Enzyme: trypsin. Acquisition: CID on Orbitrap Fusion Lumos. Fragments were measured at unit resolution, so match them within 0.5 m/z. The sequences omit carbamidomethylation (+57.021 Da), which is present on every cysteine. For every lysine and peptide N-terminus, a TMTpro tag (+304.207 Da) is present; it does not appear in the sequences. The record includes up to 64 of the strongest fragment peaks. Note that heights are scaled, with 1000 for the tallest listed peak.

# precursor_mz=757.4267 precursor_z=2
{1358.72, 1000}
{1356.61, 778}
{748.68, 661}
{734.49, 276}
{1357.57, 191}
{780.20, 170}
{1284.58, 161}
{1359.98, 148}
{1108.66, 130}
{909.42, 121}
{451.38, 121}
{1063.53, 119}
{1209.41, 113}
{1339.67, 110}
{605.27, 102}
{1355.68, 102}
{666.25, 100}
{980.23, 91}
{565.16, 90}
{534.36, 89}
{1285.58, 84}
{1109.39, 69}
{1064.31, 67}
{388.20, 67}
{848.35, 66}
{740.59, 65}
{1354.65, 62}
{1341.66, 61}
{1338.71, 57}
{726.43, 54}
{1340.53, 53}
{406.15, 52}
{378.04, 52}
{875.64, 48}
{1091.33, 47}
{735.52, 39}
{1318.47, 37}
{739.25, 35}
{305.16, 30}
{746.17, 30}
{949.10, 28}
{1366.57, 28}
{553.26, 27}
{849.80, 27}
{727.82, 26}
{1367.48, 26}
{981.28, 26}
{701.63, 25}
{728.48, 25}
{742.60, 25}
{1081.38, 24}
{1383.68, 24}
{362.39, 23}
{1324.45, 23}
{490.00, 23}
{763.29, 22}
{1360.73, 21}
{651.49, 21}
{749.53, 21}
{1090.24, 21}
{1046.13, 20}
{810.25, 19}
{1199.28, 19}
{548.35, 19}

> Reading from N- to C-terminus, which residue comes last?
K, lysine.

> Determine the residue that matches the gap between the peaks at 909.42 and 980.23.
The gap is 70.81, which matches alanine (A), residue mass 71.04.

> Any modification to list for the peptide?
No modifications to list.

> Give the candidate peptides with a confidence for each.
TQAENTNK
Reliability: 99%

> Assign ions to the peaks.
451.38 y1 +K; 565.16 y2 +N; 666.25 y3 +T; 780.20 y4 +N; 909.42 y5 +E; 980.23 y6 +A; 1108.66 y7 +Q; 406.15 b1 +T; 534.36 b2 +Q; 605.27 b3 +A; 734.49 b4 +E; 848.35 b5 +N; 1063.53 b7 +TN; 548.35 y2-NH3; 763.29 y4-NH3; 378.04 a1; 748.68 precursor-H2O++; 735.52 b4 isotope; 981.28 y6 isotope

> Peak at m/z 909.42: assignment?
The peak at m/z 909.42 is assigned to y5, which represents the last 5 residues (ENTNK), charge 1+.

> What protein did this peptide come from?
B-cell receptor-associated protein 29 (BCAP29, Q9UHQ4), residues 139 to 146.

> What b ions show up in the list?
b1, b2, b3, b4, b5 and b7.